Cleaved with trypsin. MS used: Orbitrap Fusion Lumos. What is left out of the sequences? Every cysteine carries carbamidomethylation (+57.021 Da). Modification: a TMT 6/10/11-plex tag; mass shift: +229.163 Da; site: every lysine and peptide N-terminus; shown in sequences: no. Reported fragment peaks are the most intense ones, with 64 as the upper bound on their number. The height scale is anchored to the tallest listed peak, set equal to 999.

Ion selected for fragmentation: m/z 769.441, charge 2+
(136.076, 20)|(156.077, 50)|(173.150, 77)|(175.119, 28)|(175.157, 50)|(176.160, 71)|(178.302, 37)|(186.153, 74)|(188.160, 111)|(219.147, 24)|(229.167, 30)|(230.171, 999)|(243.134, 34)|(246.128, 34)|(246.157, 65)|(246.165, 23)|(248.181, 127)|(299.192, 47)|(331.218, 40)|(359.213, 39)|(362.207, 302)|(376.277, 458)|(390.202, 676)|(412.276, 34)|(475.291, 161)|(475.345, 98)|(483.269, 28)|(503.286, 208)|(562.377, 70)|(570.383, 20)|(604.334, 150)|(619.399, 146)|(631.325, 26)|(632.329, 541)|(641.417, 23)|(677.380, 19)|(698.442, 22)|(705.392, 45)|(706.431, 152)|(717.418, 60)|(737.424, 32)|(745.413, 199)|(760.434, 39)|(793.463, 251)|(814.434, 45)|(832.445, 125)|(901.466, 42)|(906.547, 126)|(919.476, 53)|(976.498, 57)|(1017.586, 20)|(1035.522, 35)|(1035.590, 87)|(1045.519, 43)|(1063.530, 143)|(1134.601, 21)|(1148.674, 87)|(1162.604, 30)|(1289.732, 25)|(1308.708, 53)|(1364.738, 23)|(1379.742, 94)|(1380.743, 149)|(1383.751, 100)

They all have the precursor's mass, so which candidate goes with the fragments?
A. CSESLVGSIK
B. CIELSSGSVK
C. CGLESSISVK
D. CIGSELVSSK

Answer: B
How many b and y ions does each candidate match? 4 for A, 18 for B, 8 for C and 6 for D.

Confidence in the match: very high, 99%
Annotated peaks: 230.171 tag ion, 390.202 b1, 632.329 b3, 376.277 y1, 362.207 a1, 793.463 y6, 503.286 b2, 745.413 b4, 475.291 a2, 706.431 y5, 604.334 a3, 619.399 y4, 1063.530 b8, 906.547 y7, 832.445 b5, 475.345 y2, 1035.590 y8, 1148.674 y9, 562.377 y3, 717.418 a4, 976.498 b7, 919.476 b6, 814.434 b5-H2O, 1045.519 b8-H2O, 901.466 b6-H2O, 760.434 p-H2O++, 243.134 internal IE, 1162.604 b9, 1134.601 a9, 1017.586 y8-H2O